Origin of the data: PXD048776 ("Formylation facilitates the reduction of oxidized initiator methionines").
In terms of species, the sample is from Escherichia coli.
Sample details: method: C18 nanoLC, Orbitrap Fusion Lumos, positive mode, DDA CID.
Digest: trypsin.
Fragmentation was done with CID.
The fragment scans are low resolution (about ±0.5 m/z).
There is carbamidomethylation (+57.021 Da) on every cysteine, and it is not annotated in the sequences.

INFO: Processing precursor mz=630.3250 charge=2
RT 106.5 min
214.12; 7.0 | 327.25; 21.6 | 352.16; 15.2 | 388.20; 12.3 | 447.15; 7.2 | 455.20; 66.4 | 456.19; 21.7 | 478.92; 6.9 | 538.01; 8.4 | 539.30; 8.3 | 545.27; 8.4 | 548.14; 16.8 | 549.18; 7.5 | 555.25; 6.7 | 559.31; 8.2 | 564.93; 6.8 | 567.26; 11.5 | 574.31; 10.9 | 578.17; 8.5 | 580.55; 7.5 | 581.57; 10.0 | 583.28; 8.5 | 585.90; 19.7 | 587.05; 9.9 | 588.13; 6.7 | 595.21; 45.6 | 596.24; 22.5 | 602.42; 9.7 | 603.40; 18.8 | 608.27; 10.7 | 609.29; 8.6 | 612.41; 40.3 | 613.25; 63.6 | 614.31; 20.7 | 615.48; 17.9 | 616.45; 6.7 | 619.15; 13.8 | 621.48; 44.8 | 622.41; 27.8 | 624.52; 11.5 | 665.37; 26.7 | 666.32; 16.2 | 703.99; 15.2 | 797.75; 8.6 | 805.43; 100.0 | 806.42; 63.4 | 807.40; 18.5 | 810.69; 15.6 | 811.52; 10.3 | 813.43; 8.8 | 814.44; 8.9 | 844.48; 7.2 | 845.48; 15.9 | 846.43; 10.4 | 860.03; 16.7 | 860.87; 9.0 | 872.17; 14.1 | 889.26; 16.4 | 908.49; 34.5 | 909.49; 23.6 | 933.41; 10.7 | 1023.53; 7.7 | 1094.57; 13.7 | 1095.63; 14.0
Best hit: NVLQPIGWDAF [99%]
Mods: none
Molecular formula: C60H86N14O16
Precursor neutral mass: 1258.635 Da
Specificity: one end was not made by the enzyme
Order not shown by the fragments: N1-V2, P5-I6, G7-W8
Ions assigned:
  214.12 b2
  327.25 b3
  352.16 y3
  455.20 b4
  456.19 b4 isotope
  595.21 y5
  596.24 y5 isotope
  621.48 parent-H2O²⁺
  665.37 b6
  805.43 y7
  806.42 y7 isotope
  908.49 b8
  909.49 b8 isotope
  933.41 y8
  1023.53 b9
  1094.57 b10